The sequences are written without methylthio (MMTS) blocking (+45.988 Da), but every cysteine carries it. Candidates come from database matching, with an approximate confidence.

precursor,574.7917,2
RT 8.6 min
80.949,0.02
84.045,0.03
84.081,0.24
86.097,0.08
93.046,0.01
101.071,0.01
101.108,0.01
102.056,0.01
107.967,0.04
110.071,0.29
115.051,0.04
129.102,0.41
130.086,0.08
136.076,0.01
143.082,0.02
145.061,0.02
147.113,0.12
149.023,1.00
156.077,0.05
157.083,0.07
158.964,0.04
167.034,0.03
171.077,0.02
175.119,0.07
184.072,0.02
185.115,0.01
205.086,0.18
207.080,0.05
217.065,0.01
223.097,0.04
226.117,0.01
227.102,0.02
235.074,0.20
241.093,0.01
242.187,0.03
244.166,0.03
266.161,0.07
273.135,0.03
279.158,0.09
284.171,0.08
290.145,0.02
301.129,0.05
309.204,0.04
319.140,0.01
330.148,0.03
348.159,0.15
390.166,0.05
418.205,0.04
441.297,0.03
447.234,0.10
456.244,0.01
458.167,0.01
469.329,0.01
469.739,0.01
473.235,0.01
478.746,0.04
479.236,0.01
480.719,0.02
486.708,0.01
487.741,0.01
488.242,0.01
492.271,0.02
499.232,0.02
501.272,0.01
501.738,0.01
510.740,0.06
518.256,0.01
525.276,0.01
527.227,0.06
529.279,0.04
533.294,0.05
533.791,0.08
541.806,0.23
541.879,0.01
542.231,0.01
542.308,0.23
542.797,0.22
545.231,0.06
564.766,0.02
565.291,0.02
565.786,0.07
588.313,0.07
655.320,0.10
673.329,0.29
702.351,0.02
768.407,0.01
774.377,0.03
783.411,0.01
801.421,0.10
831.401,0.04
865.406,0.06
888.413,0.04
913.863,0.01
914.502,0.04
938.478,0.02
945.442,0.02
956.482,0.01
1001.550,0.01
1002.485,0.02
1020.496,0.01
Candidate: M[+15.9949]SLKPEYHK, confident
Modifications: oxidation on M1 | Chemical formula: C51H81N13O15S | Error: -0.6 ppm | Explained intensity: 45% | Cleavages seen: 7 of 8 | Termini: one end was not made by the enzyme | Stretches of unproven order: P5-E6
What each peak is: {"E-H2O immonium": 84.05, "K-NH3 immonium": 84.08, "L/I immonium": 86.10, "K immonium": 101.11, "E immonium": 102.06, "H immonium": 110.07, "y1-H2O": 129.10, "y1-NH3": 130.09, "Y immonium": 136.08, "y1": 147.11, "b2-CH4SO": 171.08, "a2": 207.08, "b2-H2O": 217.07, "b2": 235.07, "y2-H2O": 266.16, "y2": 284.17, "b3-H2O": 330.15, "b3": 348.16, "internal PEY": 390.17, "y3": 447.23, "y8-H2O++": 492.27, "y8++": 501.27, "b8++": 501.74, "internal KPEY": 518.26, "internal PEYH": 527.23, "precursor-H2O++": 565.79, "y5-H2O": 655.32, "y5": 673.33, "b6": 702.35, "y6-H2O": 783.41, "y6": 801.42, "b7": 865.41, "y7": 914.50, "y8": 1001.55}

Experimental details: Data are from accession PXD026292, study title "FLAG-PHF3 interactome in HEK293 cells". Organism: Homo sapiens. Enzyme used for proteolysis: trypsin. Acquired on Q Exactive with HCD.